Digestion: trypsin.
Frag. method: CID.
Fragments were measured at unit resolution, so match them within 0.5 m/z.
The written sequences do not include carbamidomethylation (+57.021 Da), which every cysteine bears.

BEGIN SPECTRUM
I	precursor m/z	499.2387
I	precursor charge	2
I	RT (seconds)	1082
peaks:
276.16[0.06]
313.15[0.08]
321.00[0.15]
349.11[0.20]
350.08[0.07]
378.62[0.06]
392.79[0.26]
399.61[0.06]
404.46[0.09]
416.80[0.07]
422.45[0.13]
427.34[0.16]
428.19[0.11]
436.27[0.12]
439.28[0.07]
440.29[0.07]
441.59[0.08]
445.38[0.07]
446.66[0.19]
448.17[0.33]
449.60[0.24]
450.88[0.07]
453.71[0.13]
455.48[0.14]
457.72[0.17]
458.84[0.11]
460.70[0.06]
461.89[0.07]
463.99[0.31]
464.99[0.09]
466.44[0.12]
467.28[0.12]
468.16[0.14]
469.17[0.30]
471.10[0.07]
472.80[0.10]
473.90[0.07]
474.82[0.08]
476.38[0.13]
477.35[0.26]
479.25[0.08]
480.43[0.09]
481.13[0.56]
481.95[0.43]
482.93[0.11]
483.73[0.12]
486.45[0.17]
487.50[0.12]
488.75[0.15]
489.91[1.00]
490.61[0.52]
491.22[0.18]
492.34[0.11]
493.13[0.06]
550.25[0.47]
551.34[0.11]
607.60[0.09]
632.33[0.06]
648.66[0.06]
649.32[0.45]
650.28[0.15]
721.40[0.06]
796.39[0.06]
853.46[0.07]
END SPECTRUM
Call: SGGFVNSSSR (0.99)
PTMs: none | Calculated monoisotopic mass: 996.4625 Da | Precursor mass error: +0.4 ppm | Explained intensity: 30% | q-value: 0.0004 | Measured neutral mass: 996.463 Da | Order not fixed by the main ion series: S1-G2, S7-R10
Matched peaks: [(436.27, "y4+"), (550.25, "y5+ +N"), (649.32, "y6+ +V"), (796.39, "y7+ +F"), (853.46, "y8+ +G"), (427.34, "y8++"), (448.17, "b5+"), (349.11, "y3+ or b4+"), (489.91, "precursor-H2O++"), (551.34, "y5+ 13C"), (650.28, "y6+ 13C")]